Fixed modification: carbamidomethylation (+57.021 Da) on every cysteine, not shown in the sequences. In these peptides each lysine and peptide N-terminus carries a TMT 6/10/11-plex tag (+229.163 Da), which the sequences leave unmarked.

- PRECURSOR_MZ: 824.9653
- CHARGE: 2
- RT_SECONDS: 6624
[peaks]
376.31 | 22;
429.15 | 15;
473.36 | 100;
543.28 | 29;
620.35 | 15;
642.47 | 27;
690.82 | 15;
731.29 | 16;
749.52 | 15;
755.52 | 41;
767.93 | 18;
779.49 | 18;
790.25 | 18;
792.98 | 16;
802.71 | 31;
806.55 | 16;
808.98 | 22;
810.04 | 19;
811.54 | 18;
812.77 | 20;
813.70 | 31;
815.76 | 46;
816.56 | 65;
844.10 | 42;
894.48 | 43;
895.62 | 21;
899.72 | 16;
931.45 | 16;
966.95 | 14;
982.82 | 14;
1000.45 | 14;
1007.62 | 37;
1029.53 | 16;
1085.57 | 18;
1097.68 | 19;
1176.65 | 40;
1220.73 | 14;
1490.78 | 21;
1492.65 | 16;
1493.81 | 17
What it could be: {"AQNVINCFPK": "99%"}
Modified residues: only the fixed ones
Molecular formula: C68[13C]8H123N17[15N]2O19S
Theoretical neutral mass: 1647.9172 Da
Error: -0.7 ppm
Cleavages seen: 7 of 9
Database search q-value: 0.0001
From protein: PAX3- and PAX7-binding protein 1 (PAXBP1, Q9Y5B6)
Protein's organism: Homo sapiens
Residues whose order the peaks leave open: A1-Q2, N6-C7
Assigned peaks: 376.31 y1 | 473.36 y2 | 620.35 y3 | 894.48 y5 | 1007.62 y6 | 1220.73 y8 | 543.28 b3 | 642.47 b4 | 755.52 b5 | 1029.53 b7 | 1176.65 b8 | 815.76 precursor-H2O²⁺ | 895.62 y5 M+1

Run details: The specimen is from Homo sapiens. The proteins were cleaved with trypsin. Note that the data were acquired on Orbitrap Fusion with CID fragmentation. Low-resolution MS/MS; allow 0.5 m/z on fragment masses.